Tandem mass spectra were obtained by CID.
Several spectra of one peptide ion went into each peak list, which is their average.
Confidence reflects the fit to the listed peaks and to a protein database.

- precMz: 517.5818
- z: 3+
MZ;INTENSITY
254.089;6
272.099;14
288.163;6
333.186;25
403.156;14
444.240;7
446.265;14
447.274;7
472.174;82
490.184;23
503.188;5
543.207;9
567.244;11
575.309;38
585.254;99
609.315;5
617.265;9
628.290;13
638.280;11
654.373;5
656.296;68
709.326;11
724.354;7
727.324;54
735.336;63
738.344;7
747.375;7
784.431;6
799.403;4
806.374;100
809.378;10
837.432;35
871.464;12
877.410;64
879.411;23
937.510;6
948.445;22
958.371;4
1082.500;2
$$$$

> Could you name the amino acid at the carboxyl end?
Lysine [K].

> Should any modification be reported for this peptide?
Yes, the peptide carries oxidation on W1 and carbamidomethylation on C9.

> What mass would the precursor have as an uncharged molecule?
Evaluating 3 × (m/z − 1.00728) gives 1549.724 Da.

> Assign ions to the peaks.
272.099 → b2-H2O
333.186 → y2
403.156 → int C[Carbamidomethyl]EI
446.265 → y3
447.274 → y3 13C
472.174 → b4-H2O
490.184 → b4
575.309 → y4
585.254 → b5-H2O
656.296 → b6-H2O
727.324 → b7-H2O
735.336 → y5
806.374 → y6
877.410 → y7
948.445 → y8

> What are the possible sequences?
W[Oxidation]SAELAAAC[Carbamidomethyl]EIWK
Estimated confidence: almost certain, 99%
Alternative assignments: n/a

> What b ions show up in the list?
b4.

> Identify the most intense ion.
The peak at m/z 806.374 belongs to y6, i.e. the last 6 residues (ACEIWK), charge 1+.

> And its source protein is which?
Ribulose bisphosphate carboxylase large chain (rbcL, P00874), residues 451 to 463.